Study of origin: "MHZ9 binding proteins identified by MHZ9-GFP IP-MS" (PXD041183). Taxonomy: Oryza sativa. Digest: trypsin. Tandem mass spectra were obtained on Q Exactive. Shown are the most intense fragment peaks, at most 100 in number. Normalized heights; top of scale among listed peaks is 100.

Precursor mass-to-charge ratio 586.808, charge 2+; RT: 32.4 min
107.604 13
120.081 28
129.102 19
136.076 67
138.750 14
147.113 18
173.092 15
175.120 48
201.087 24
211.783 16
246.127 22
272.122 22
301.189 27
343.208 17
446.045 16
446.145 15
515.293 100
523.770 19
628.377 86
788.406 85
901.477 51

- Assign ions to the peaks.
  173.09 is a2, 175.12 is y1, 201.09 is b2, 272.12 is b3, 343.21 is y3, 515.29 is y5, 628.38 is y6, 788.41 is y7, 901.48 is y8

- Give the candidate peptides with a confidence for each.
    EAALC(+57.02)LATPAR (very strong, 99%)

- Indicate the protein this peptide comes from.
  Annexin (OSJNBa0088M05.15, Q6L4C6), residues 253 to 263; it is shared, with other genes numbering 2.

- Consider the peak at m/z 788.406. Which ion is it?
  The peak at m/z 788.406 is y7: the last 7 residues (CLATPAR), charge 1+.

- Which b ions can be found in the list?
  b2 and b3.

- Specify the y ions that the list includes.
  y1, y3, y5, y6, y7 and y8.